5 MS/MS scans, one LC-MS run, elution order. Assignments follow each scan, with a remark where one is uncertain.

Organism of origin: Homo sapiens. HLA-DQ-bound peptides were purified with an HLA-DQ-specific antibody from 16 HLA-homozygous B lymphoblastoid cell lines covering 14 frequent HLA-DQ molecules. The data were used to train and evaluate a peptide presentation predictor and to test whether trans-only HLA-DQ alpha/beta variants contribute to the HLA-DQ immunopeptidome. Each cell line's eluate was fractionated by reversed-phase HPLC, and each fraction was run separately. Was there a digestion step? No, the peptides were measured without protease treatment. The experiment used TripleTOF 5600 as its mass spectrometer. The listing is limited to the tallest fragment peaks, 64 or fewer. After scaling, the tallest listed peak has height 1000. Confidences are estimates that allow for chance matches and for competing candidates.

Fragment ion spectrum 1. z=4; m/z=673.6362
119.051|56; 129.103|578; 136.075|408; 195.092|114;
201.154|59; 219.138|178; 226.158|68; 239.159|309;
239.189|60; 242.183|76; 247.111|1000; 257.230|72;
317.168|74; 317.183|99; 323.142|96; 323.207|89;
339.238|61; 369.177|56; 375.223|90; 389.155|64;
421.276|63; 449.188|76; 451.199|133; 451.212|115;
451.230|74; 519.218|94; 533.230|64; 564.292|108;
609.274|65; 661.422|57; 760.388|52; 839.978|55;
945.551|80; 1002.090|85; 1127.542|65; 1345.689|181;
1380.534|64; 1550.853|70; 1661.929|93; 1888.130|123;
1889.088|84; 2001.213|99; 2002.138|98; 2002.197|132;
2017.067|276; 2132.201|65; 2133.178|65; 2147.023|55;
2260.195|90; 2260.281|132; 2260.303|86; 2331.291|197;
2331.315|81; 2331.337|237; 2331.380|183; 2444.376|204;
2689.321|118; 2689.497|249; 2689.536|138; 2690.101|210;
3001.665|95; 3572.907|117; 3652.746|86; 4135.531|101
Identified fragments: 247.11 = y2; 339.24 = b3; 839.98 = b15^2+; 1889.09 = b17; 1661.93 = b15-17
What it could be: {"LPKPPKPVSKMRM(ox)ATPLLMQALPM": 0.45, "LPKPPKPVSKM(ox)RMATPLLMQALPM": 0.45}
The doubt is over which residue is modified.

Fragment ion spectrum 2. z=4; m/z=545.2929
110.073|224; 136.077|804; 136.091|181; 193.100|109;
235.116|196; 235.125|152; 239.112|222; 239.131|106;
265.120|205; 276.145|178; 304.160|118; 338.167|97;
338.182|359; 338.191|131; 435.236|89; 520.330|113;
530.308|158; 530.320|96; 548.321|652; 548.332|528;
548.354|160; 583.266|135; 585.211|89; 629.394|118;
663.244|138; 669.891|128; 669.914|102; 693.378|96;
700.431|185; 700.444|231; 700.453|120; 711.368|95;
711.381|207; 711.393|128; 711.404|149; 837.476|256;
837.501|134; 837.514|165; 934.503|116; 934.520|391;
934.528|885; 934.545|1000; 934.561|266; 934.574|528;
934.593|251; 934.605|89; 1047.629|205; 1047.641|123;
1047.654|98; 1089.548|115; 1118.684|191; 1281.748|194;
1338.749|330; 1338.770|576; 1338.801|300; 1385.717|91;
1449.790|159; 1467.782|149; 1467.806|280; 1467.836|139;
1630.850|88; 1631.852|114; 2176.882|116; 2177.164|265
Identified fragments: 629.39 = y5; 700.43 = y6; 837.50 = y7; 934.55 = y8; 1047.63 = y9; 1118.68 = y10; 1281.75 = y11; 1338.75 = y12; 669.89 = y12^2+; 1467.81 = y13; 1630.85 = y14; 239.11 = b2; 338.18 = b3; 435.24 = b4; 548.32 = b5; 711.38 = b6; 1449.79 = y13-18; 530.31 = b5-18; 693.38 = b6-18; 110.07 = immonium H; 136.08 = immonium Y; 1631.85 = y14 isotope
What it could be: {"HTVPIYEGYALPHAILRLD": 0.90}
Modifications: none

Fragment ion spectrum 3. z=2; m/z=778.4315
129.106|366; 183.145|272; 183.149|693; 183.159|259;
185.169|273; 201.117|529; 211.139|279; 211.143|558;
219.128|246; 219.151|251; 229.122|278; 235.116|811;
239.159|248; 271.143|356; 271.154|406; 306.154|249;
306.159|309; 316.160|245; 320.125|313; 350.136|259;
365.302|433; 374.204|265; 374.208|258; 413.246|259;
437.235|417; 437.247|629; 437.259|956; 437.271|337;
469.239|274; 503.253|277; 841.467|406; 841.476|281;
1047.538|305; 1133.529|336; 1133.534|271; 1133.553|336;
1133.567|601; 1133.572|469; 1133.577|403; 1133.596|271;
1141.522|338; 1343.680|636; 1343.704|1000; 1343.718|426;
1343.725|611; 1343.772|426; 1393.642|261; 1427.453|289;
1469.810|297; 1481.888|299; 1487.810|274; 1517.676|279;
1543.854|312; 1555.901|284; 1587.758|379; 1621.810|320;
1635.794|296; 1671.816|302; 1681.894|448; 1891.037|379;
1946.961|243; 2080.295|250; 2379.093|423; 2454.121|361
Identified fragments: 437.25 = y4; 841.47 = y8; 1133.57 = y10; 1343.70 = y12
What it could be: {"IVPIYEGYALPHAI": 0.90}
Modifications: none

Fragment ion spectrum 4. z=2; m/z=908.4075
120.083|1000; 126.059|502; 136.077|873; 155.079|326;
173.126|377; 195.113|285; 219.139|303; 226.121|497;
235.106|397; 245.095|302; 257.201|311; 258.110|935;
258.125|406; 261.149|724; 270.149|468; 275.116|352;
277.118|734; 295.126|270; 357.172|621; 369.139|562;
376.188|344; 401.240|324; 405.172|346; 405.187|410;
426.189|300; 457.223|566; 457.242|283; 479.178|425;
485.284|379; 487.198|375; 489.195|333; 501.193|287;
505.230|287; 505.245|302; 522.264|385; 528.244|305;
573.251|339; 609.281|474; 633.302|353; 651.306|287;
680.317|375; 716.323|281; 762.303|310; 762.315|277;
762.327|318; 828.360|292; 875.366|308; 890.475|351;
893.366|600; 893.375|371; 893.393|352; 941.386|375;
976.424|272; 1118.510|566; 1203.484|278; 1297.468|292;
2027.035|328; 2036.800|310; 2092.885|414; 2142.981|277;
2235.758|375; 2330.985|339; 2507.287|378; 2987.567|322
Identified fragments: 261.15 = y2; 609.28 = y6; 680.32 = y7; 376.19 = b3; 505.23 = b4; 762.33 = b6; 893.38 = b7; 875.37 = b7-18; 120.08 = immonium F
What it could be: {"LDFEQEMATAASSSSLE": 0.90}
Modifications: none

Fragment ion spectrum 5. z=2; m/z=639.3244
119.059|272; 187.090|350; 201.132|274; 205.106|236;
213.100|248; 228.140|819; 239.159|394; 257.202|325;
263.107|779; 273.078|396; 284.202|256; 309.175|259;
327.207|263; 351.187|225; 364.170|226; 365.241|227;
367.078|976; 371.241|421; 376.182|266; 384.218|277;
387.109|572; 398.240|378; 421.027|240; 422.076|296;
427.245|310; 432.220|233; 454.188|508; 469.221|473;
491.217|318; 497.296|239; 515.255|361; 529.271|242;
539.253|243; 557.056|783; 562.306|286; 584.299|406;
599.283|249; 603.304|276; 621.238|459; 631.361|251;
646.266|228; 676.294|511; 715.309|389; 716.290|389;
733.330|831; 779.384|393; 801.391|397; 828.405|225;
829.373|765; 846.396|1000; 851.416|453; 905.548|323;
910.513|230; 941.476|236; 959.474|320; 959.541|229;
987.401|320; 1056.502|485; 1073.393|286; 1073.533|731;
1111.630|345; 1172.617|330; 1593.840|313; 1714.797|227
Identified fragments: 263.11 = b2; 376.18 = b3; 491.22 = b4; 676.29 = b6; 846.40 = b8; 959.47 = b9; 1073.53 = b10; 1172.62 = b11; 715.31 = b7-18; 716.29 = b7-17; 828.41 = b8-18; 829.37 = b8-17; 941.48 = b9-18; 1056.50 = b10-17; 398.24 = NGIL internal
What it could be: {"FDIDANGILNVS": 0.98}
Modifications: none